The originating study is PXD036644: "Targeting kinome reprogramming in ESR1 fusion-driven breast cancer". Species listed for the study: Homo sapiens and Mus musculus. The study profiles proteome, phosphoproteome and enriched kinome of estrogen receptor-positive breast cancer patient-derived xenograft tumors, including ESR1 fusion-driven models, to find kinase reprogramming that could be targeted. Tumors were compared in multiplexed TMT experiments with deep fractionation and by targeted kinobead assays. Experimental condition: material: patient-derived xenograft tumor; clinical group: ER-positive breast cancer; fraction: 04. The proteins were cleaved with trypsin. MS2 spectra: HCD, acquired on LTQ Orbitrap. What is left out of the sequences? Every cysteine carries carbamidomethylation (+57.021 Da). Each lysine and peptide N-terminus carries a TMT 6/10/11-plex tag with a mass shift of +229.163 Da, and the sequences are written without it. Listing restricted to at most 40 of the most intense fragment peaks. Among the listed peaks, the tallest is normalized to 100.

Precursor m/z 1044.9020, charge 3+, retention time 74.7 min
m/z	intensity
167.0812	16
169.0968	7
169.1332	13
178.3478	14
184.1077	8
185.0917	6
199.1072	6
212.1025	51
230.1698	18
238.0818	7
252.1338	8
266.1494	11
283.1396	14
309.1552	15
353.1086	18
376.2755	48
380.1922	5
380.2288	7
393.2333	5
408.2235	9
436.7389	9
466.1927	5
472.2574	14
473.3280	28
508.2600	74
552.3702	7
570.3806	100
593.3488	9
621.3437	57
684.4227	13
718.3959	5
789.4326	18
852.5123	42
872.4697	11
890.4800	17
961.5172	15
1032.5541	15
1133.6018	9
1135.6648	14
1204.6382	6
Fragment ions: 376.2755 y1 | 473.3280 y2 | 570.3806 y3 | 684.4227 y4 | 852.5123 y6 | 1135.6648 y9 | 393.2333 b1 | 508.2600 b2 | 621.3437 b3 | 718.3959 b4 | 789.4326 b5 | 890.4800 b6 | 961.5172 b7 | 1032.5541 b8 | 1133.6018 b9 | 1204.6382 b10 | 552.3702 y3-H2O | 872.4697 b6-H2O | 593.3488 a3 | 167.0812 internal SP-H2O | 169.0968 internal PA | 184.1077 internal PN-CO | 185.0917 internal SP | 199.1072 internal PT | 212.1025 internal PN | 283.1396 internal PAN | 309.1552 internal PNP | 380.1922 internal PANP | 408.2235 internal PNPV | 230.1698 tag ion
ID: YDIPATAATATSPTPNPVPSVPANPPK
Certainty: 99%
Modified residues: only the fixed ones
Chemical formula: C136[13C]8H228N32[15N]2O43
Calculated mass: 3131.6909 Da
Error: -2.1 ppm
Matched intensity: 86%
Cleavages seen: 16 of 26
Neutral mass: 3131.684 Da
Order not shown by the fragments: T11-V18, P19-V21, P22-A23